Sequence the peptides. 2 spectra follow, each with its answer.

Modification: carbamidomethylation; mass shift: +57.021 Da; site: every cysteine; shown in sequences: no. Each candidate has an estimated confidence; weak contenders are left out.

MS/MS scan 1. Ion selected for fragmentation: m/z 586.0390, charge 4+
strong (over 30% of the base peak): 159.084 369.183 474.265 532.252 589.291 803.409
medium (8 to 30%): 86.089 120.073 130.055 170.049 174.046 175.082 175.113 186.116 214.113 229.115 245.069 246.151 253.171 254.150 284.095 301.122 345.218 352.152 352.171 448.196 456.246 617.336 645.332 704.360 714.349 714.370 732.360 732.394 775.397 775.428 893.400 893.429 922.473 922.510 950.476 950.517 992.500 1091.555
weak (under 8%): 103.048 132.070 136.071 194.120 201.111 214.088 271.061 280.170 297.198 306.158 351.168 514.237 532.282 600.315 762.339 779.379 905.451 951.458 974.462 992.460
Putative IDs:
- RPDYISAFWNVVNW(+3.99)DEVAR: 0.90
Fragment assignments: b3 at 369.183; b4 at 532.252; y4 at 474.265; y5 at 589.291; b7 at 803.409; b8 at 950.476; y3 at 345.218; b5 at 645.332; y7 at 893.400; a8 at 922.473; b6-18 at 714.349; EV internal at 229.115; FWN internal at 448.196; a5 at 617.336; b6 at 732.360; y9 at 1091.555; b4-18 at 514.237; y6 at 779.379; y6-17 at 762.339; y15^2 at 905.451; y8-18 at 974.462

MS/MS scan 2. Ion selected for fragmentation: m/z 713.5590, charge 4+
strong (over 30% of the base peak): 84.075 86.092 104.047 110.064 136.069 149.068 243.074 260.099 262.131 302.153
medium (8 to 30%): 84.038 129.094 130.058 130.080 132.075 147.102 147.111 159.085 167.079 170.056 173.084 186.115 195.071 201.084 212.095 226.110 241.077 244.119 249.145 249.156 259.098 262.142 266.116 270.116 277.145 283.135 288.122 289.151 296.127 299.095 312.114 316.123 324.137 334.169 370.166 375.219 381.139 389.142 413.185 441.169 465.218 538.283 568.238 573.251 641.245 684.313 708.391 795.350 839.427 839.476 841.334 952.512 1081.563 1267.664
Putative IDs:
- MQEASNGKDTM(+15.99)T(+79.97)GHWEIMGLYIDK: 0.85
Fragment assignments: b2-17 at 243.074; y3 at 375.219; y7 at 839.427; y2 at 262.142; y4 at 538.283; y6 at 708.391; y8 at 952.512; b3 at 389.142; y10 at 1267.664; y1 at 147.111; y9 at 1081.563

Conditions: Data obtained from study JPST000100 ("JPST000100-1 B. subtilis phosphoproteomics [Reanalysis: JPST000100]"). This one is from Bacillus subtilis. Experimental condition: extract: phosphopeptide enrichment. For digestion, trypsin was used. Measured on TripleTOF 5600.